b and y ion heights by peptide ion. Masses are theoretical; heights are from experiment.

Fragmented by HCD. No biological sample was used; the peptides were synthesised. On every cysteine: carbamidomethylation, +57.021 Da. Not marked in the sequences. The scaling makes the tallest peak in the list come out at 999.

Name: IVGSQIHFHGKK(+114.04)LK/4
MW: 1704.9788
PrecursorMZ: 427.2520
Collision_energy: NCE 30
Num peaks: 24
147.1128 70 y1+
213.1598 140 b2+
260.1969 70 y2+
315.7185 20 y4++
344.2292 70 y5++
370.2173 20 y8+++
407.9120 30 y9+++
412.7587 120 y6++
450.5982 30 y10+++
479.6089 260 y11+++
486.2929 220 y7++
498.6160 420 y12+++
502.3347 140 y3+
531.6389 70 y13+++
554.8223 689 y8++
611.3644 629 y9++
630.4297 50 y4+
675.3937 220 y10++
687.4512 240 y5+
718.9097 330 y11++
747.4204 999 y12++
824.5101 240 y6+
971.5785 170 y7+
1108.6375 70 y8+

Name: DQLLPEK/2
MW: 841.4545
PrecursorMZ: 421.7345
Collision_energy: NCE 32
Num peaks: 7
147.1128 130 y1+
244.0928 400 b2+
276.1554 80 y2+
357.1768 70 b3+
373.2082 999 y3+
486.2922 220 y4+
599.3763 120 y5+

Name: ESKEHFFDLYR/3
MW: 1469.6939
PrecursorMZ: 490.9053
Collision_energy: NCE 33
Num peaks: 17
175.1190 210 y1+
306.1428 10 b5++
338.1823 210 y2+
345.1768 30 b3+
430.7187 70 y6++
451.2664 649 y3+
474.2195 20 b4+
499.2481 140 y7++
563.7695 50 y8++
566.2933 999 y4+
611.2784 100 b5+
627.8170 60 y9++
671.3329 80 y10++
713.3617 949 y5+
860.4301 310 y6+
997.4890 50 y7+
1126.5316 30 y8+

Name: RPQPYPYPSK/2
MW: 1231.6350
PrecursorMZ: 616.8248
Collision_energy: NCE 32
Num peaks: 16
147.1128 190 y1+
234.1448 180 y2+
254.1611 60 b2+
321.6715 170 b5++
331.1976 849 y3+
370.1979 160 b6++
382.2197 60 b3+
451.7296 20 b7++
494.2609 30 y4+
591.3137 70 y5+
642.3358 370 b5+
739.3886 30 b6+
851.4298 30 y7+
902.4519 999 b7+
1076.5411 20 y9+
1086.5367 90 b9+

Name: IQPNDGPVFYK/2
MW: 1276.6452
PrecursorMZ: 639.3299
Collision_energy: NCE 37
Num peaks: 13
147.1128 300 y1+
242.1499 659 b2+
310.1761 480 y2+
413.2107 20 y7++
457.2445 589 y3+
518.7585 140 y9++
556.3130 50 y4+
625.2940 10 b6+
653.3657 290 y5+
710.3872 789 y6+
825.4141 330 y7+
939.4570 450 y8+
1036.5098 999 y9+

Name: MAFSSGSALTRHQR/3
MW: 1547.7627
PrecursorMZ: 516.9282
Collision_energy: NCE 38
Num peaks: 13
175.1190 360 y1+
203.0849 320 b2+
303.1775 50 y2+
349.1963 20 y5++
350.1533 50 b3+
440.2365 150 y3+
441.2568 50 y7++
484.7729 40 y8++
513.2836 170 y9++
556.7996 470 y10++
600.3156 959 y11++
673.8499 999 y12++
709.3684 609 y13++

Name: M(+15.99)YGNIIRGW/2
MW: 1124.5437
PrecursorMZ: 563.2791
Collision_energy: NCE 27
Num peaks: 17
205.0972 60 y1+
262.1186 100 y2+
311.1060 360 b2+
368.1275 140 b3+
418.2197 370 y3+
432.7234 60 b7++
461.2342 30 b8++
482.1704 130 b4+
489.7614 20 y8++
595.2545 160 b5+
644.3879 230 y5+
708.3385 20 b6+
758.4308 270 y6+
815.4523 999 y7+
864.4396 50 b7+
921.4611 30 b8+
978.5156 170 y8+

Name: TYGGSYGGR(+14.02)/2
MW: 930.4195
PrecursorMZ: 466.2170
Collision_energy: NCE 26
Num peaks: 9
265.1183 130 b2+
303.1775 30 y3+
322.1397 30 b3+
415.6932 40 y8++
466.2408 20 y4+
553.2729 40 y5+
610.2944 100 y6+
667.3158 999 y7+
830.3792 40 y8+

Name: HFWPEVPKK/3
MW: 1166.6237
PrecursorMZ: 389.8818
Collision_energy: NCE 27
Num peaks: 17
147.1128 90 y1+
186.6339 140 y3++
236.1106 30 b3++
236.1681 60 y4++
275.2078 140 y2+
284.6370 130 b4++
285.1346 320 b2+
349.1583 40 b5++
349.2158 60 y6++
372.2605 999 y3+
471.2139 649 b3+
471.3289 230 y4+
568.2667 30 b4+
600.3715 80 y5+
697.3093 410 b5+
697.4243 60 y6+
796.3777 20 b6+

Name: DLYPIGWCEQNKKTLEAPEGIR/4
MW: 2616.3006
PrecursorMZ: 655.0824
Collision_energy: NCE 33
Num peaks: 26
175.1190 309 y1+
229.1183 809 b2+
286.1635 428 y5++
345.2245 262 y3+
392.1816 119 b3+
474.2671 119 y4+
571.3198 642 y5+
591.6368 48 y15+++
602.3184 95 b5+
642.3569 404 y6+
653.6633 48 y16+++
672.6704 452 y17+++
678.3857 48 y12++
710.3651 238 y18+++
742.4150 71 y13++
742.7161 999 y19+++
771.3995 333 y7+
797.0705 190 y20+++
806.9363 143 y14++
884.4836 214 y8+
886.9516 309 y15++
979.9913 119 y16++
985.5313 333 y9+
1008.5020 856 y17++
1065.0441 166 y18++
1113.6262 95 y10+

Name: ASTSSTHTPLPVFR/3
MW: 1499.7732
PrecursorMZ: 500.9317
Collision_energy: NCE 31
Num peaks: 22
159.0764 180 b2+
175.1190 70 y1+
259.6579 180 y4++
322.1874 60 y2+
364.7263 70 y6++
415.2502 30 y7++
421.2558 70 y3+
483.7796 90 y8++
518.3085 839 y4+
534.3035 10 y9++
577.8195 80 y10++
621.3355 250 y11++
631.3926 60 y5+
671.8593 380 y12++
715.3754 250 y13++
728.4454 999 y6+
773.3424 30 b8+
829.4930 370 y7+
966.5519 90 y8+
983.4792 10 b10+
1067.5996 10 y9+
1154.6317 10 y10+

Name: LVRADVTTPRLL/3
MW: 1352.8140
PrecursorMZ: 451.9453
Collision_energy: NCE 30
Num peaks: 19
132.1019 50 y1+
213.1598 20 b2+
245.1860 20 y2+
249.6736 160 y4++
278.1661 100 b5++
300.1974 40 y5++
369.2609 20 b3+
378.2242 40 b7++
401.2871 30 y3+
498.3398 999 y4+
555.3250 579 b5+
571.3380 50 y10++
599.3875 310 y5+
611.8669 20 b11++
620.8723 70 y11++
654.3933 320 b6+
700.4352 180 y6+
755.4410 110 b7+
856.4887 10 b8+

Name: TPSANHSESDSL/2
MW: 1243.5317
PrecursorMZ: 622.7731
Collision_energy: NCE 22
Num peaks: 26
132.1019 80 y1+
199.1077 100 b2+
219.1339 360 y2+
286.1397 10 b3+
334.1609 50 y3+
357.1768 30 b4+
412.6803 10 b8++
421.1929 80 y4+
456.1963 30 b9++
471.2198 20 b5+
513.7098 480 b10++
523.7229 70 y10++
550.2355 20 y5+
557.2258 999 b11++
572.2493 320 y11++
608.2787 70 b6+
637.2675 50 y6+
695.3107 30 b7+
774.3264 30 y7+
824.3533 150 b8+
888.3694 30 y8+
911.3854 90 b9+
959.4065 40 y9+
1026.4124 330 b10+
1046.4385 180 y10+
1113.4443 130 b11+